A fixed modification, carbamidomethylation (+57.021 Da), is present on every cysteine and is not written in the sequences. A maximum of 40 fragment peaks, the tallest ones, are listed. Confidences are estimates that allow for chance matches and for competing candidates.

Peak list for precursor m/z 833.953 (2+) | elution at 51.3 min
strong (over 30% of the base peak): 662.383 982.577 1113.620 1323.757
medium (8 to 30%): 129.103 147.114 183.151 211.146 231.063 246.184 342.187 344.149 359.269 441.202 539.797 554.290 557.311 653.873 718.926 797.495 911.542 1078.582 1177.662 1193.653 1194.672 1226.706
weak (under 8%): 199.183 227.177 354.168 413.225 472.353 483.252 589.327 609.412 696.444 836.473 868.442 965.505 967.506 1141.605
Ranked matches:
- DDLPLMANTSHILVK | 99%
Modifications: none
Theoretical neutral mass: 1665.8760 Da
Cleavages seen: 13 of 14
Protein's organism: Homo sapiens
Measured neutral mass: 1665.891 Da
Annotation: y1 (147.114); y2 (246.184); y3 (359.269); y4 (472.353); y5 (609.412); y6 (696.444); y7 (797.495); y8 (911.542); y9 (982.577); y10 (1113.620); y10++ (557.311); y11 (1226.706); y12 (1323.757); y12++ (662.383); y13++ (718.926); b2 (231.063); b3 (344.149); b4 (441.202); b5 (554.290); y1-H2O (129.103); y12-NH3++ (653.873); internal-LP-CO (183.151); internal-IL-CO (199.183); internal-LP (211.146); internal-IL (227.177); internal-PLM (342.187); internal-PLMA (413.225)

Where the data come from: Sample organism: Homo sapiens. The digestion used trypsin. Spectra were acquired by HCD fragmentation.